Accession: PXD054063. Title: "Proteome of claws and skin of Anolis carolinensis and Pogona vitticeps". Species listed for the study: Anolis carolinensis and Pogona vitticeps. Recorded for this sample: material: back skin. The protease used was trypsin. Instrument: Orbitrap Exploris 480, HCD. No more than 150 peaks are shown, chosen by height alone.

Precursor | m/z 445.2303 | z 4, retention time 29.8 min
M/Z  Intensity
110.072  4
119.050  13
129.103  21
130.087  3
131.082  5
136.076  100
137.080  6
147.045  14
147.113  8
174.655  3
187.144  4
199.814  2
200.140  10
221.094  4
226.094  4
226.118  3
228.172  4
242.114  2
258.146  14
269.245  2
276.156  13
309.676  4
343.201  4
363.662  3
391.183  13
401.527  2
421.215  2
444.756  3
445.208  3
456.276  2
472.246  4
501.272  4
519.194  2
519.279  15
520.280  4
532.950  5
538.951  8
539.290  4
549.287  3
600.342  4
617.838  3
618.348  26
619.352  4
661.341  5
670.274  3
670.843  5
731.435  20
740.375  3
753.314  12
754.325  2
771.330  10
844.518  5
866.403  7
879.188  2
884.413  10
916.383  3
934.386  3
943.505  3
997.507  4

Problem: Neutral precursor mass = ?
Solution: It comes to 1776.892 Da, via (m/z − 1.00728) × 4.

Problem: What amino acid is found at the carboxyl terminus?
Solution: The residue is lysine (K).

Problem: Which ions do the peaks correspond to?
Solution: 147.113: y1, 276.156: y2, 391.183: y3, 519.279: y4, 618.348: y5, 309.676: y5(2+), 731.435: y6, 844.518: y7, 538.951: y15(3+), 221.094: b2, 934.386: b9, 129.103: y1-H2O, 130.087: y1-NH3, 258.146: y2-H2O, 501.272: y4-H2O, 600.342: y5-H2O, 916.383: b9-H2O, 228.172: int. VK, 343.201: int. VKD, 110.072: imm H, 136.076: imm Y, 137.080: imm Y M+1, 520.280: y4 M+1, 539.290: y15(3+) M+1, 619.352: y5 M+1

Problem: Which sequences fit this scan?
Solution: {"YGTDHTSATLIVKDEK": "99%"}

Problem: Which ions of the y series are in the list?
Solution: y1, y2, y3, y4, y5, y6, y7 and y15.

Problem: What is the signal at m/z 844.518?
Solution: Ion y7 is the peak at m/z 844.518: the last 7 residues (LIVKDEK), charge 1+.